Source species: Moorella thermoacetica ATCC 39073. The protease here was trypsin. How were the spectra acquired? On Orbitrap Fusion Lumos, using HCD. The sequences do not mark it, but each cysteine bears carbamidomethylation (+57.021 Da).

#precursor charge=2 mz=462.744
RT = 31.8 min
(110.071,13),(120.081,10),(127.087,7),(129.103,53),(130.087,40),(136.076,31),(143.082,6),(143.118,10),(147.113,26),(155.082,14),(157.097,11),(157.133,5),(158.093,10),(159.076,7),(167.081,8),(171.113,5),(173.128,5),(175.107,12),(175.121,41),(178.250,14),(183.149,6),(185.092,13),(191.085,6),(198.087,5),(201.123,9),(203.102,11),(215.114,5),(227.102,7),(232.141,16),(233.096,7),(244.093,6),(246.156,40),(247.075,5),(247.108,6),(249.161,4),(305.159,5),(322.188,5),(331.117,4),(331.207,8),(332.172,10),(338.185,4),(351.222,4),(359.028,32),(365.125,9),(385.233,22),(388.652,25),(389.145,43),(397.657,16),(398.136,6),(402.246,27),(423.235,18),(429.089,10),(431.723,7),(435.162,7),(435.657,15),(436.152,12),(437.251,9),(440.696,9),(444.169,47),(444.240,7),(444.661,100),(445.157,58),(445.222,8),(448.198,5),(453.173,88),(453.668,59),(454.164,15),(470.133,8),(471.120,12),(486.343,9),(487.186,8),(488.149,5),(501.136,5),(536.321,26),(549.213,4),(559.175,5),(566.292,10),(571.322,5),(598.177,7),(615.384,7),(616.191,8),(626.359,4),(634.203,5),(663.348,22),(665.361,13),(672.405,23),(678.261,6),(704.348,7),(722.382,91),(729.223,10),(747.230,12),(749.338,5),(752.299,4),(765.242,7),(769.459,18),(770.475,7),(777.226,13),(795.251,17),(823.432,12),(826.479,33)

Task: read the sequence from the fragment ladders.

The precursor appears at m/z 462.744 with charge 2+; its neutral mass is 923.473 Da.

y series, reading in from the C-terminus, initial value water plus a proton (19.018):
y1 175.121: +156.103 = R
y2 322.188: +147.067 = F
y3 423.235: +101.047 = T
y4 536.321: +113.086 = L/I
y5 665.361: +129.040 = E
y6 722.382: +57.021 = G
y7 823.432: +101.050 = T
Intact peptide (MH+) less the final y ion: 101.05 = T

The peptide that matches is TTGEITFR, with a calculated mass of 923.471 Da. Telling L from I takes more than these masses.

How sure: 99%
Labelled peaks:
120.081,imm(F)
158.093,y1-NH3+
175.107,a2+
175.121,y1+
185.092,b2-H2O+
203.102,b2+
305.159,y2-NH3+
322.188,y2+
423.235,y3+
536.321,y4+
665.361,y5+
722.382,y6+
823.432,y7+